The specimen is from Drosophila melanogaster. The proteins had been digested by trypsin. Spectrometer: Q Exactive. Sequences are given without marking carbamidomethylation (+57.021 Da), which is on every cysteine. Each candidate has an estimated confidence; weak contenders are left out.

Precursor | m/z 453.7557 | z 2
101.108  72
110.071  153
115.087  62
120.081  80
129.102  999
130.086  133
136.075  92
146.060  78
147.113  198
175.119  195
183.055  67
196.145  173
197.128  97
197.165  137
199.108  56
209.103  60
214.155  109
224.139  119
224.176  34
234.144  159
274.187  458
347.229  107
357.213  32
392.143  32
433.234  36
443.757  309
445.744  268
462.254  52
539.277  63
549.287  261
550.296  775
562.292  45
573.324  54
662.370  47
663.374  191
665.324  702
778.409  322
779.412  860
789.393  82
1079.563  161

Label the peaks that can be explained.
175.119 -> y1+, 274.187 -> y2+, 550.296 -> y4+, 665.324 -> y5+, 778.409 -> y6+, 357.213 -> b3+, 224.176 -> b2-H2O+, 101.108 -> a1+, 392.143 -> internal DFE, 120.081 -> imm F

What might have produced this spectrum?
  KLDFEVR, 99%
Apparently also in the isolation window: QLISDLSK, 2+, precursor 452.26. Ions: 147.113 -> y1+, 234.144 -> y2+, 347.229 -> y3+, 462.254 -> y4+, 549.287 -> y5+, 662.370 -> y6+